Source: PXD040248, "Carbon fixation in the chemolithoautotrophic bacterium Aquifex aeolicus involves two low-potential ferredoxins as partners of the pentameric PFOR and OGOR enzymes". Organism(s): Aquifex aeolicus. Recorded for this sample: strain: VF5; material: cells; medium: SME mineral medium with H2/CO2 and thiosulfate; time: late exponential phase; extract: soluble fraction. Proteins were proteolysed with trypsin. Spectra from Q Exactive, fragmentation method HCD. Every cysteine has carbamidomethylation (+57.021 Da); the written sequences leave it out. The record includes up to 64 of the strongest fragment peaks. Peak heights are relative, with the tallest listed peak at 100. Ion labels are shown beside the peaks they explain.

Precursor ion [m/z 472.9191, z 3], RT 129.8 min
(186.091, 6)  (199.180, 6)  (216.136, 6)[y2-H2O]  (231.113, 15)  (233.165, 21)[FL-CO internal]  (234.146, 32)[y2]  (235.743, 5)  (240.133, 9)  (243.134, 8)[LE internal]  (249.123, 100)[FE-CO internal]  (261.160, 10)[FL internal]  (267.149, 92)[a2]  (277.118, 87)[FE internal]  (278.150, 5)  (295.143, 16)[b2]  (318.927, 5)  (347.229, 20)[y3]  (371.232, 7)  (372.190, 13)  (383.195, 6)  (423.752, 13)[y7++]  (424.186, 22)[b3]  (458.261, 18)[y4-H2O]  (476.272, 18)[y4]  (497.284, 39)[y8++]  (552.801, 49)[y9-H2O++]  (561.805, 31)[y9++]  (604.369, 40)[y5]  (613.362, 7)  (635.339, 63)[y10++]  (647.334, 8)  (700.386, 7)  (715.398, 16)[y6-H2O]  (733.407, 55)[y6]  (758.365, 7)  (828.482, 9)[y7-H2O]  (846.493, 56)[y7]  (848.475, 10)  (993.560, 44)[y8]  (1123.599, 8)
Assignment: FFEFLEKELSK (confidence 0.99)
PTMs: none; Formula: C69H101N13O19; Precursor error: +1.3 ppm; Intensity explained: 88%; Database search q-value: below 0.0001; Protein match: Exopolyphosphatase (ppx, O67040); Location: 188-198; Organism: Aquifex aeolicus; Order taken from the database: S10-K11